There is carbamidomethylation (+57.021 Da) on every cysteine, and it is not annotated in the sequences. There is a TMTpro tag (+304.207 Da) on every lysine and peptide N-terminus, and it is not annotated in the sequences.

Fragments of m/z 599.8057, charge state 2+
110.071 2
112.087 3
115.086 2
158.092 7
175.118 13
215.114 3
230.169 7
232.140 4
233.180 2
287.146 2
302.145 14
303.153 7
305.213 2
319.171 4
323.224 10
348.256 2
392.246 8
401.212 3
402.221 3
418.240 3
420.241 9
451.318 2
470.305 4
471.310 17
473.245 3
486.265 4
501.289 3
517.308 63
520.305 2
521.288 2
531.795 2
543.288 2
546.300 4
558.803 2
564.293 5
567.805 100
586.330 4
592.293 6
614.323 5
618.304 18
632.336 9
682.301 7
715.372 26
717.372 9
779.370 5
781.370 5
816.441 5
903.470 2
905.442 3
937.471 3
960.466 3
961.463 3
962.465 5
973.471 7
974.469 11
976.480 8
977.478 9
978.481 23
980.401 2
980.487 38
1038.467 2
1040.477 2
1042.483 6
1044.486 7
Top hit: DM(+15.99)DVVSGR
Est. probability: 99%
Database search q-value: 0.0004; From protein: Fibulin-5 (FBLN5, Q9UBX5); Taxon: Homo sapiens; Neutral mass: 1197.597 Da; Residues whose order the peaks leave open: none
Fragment ions: {"y1": 175.118, "y2": 232.140, "y3": 319.171, "y4": 418.240, "y5": 517.308, "y6": 632.336, "y7": 779.370, "b1": 420.241, "b3": 682.301, "b4": 781.370, "y1-NH3": 158.092, "y2-NH3": 215.114, "y3-NH3": 302.145, "y4-NH3": 401.212, "y6-H2O": 614.323, "y7-CH4SO": 715.372, "b3-CH4SO": 618.304, "b4-CH4SO": 717.372, "b5-CH4SO": 816.441, "b6-CH4SO": 903.470, "a1": 392.246, "precursor-CH4SO^2": 567.805, "imm. R-NH3": 112.087, "whole tag": 305.213}

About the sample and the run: Species of origin: Homo sapiens. Cleaved with trypsin. The measurements used Orbitrap Exploris 480 as the mass spectrometer and HCD for fragmentation.